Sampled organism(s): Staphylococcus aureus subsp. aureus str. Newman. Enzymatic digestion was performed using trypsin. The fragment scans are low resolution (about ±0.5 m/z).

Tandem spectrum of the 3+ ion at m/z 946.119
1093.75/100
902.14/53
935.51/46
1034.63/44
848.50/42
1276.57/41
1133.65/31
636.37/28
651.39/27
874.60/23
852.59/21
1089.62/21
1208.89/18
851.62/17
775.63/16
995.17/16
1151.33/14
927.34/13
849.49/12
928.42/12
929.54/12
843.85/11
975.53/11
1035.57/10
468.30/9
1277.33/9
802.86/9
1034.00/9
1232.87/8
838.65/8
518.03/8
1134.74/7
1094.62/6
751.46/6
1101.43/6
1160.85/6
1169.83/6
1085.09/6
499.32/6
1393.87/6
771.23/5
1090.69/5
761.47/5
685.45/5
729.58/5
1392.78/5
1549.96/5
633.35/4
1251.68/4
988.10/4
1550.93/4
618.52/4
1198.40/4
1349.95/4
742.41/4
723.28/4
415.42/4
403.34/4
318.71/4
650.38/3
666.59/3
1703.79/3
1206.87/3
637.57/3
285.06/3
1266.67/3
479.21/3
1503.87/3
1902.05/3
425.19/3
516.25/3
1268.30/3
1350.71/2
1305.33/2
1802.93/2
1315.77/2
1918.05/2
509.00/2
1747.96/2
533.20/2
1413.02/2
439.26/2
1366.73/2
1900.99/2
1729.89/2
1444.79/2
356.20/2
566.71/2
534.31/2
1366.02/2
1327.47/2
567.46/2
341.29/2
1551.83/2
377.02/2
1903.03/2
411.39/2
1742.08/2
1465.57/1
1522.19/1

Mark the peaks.
499.32	y5
636.37	y6 +H
318.71	y6^2+
751.46	y7 +D
848.50	y8 +P
935.51	y9 +S
468.30	y9^2+
1034.63	y10 +V
1133.65	y11 +V
1232.87	y12 +V
1392.78	y13 +C[Carbamidomethyl]
761.47	y14^2+ +E
1747.96	y16 +PE
874.60	y16^2+
988.10	y18^2+ +IN
1093.75	y20^2+ +PN
1151.33	y21^2+ +D
1208.89	y22^2+ +D
285.06	b2 +HF
651.39	b5 +K[Label:13C(6)15N(2)]DD
975.53	b8 +PNI
1089.62	b9 +N
1315.77	b11 +PE
1444.79	b12 +E
802.86	b13^2+ +C[Carbamidomethyl]
1703.79	b14 +V
852.59	b14^2+
1802.93	b15 +V
902.14	b15^2+
1902.05	b16 +V
995.17	b17^2+ +S
1169.83	b20^2+ +PDH
403.34	b3-H2O
633.35	b5-H2O
843.85	b14-H2O^2+ or b14-NH3^2+
1276.57	y23^2+ or b23^2+
637.57	y6 M+1
849.49	y8 M+1
1035.57	y10 M+1
1090.69	b9 M+1
1134.74	y11 M+1
1903.03	b16 M+1

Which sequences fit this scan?
HFK[Label:13C(6)15N(2)]DDPNINPEEC[Carbamidomethyl]VVVSPDHGGVTR[Label:13C(6)15N(4)] (almost certain)

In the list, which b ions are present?
b2, b5, b8, b9, b11, b12, b13, b14, b15, b16, b17 and b20.

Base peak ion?
The peak at m/z 1093.75 comes from y20^2+, that is, the last 20 residues (PNINPEECVVVSPDHGGVTR), charge 2+.

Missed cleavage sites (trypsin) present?
The peptide contains none.

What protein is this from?
Ribose-phosphate pyrophosphokinase (prs, P65236), residues 161 to 185.